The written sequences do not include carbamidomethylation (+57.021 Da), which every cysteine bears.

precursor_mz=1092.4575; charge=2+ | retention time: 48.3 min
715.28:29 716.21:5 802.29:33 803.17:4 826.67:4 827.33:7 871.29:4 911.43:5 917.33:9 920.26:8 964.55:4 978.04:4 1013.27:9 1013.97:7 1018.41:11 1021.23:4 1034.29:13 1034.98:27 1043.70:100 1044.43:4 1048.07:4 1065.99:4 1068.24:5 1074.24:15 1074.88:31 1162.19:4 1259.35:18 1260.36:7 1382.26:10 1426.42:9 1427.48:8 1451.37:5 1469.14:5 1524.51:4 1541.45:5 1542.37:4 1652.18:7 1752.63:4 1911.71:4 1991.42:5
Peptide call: ASWGLQDS(ph)PGSTDSPWQER
Conf.: 98%
Calculated mass: 2182.8957 Da
Precursor mass error: +2.2 ppm
Stretches of unproven order: A1-S2, G4-Q6, G10-S11, P15-W16, Q17-R19
Interpreted peaks: y5 at 715.28; y5 iso1 at 716.21; y6 at 802.29; y6 iso1 at 803.17; b8-H3PO4 at 827.33; y16-H3PO4^2 at 871.29; y16-H2O^2 at 911.43; y7 at 917.33; y16^2 at 920.26; y17-H3PO4^2 at 964.55; y17^2 at 1013.27; y8 at 1018.41; prec-H3PO4^2 at 1043.70; b11-H3PO4 at 1068.24; y10 at 1162.19; y11 at 1259.35; y11 iso1 at 1260.36; b13 at 1382.26; y12 at 1426.42; y12 iso1 at 1427.48; b14-H2O at 1451.37; y13-NH3 at 1524.51; y13 at 1541.45; y13 iso1 at 1542.37; b16 at 1752.63; b18-H3PO4 at 1911.71

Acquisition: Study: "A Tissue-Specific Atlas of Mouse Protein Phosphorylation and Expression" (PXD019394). Sample organism: Mus musculus. Sample details: run type: fraction series; material: testis; extract: phosphopeptides, SCX-IMAC enrichment; fraction: 4. Protease used: trypsin. Instrument and fragmentation method: LTQ Orbitrap, CID. The fragment scans are low resolution (about ±0.5 m/z).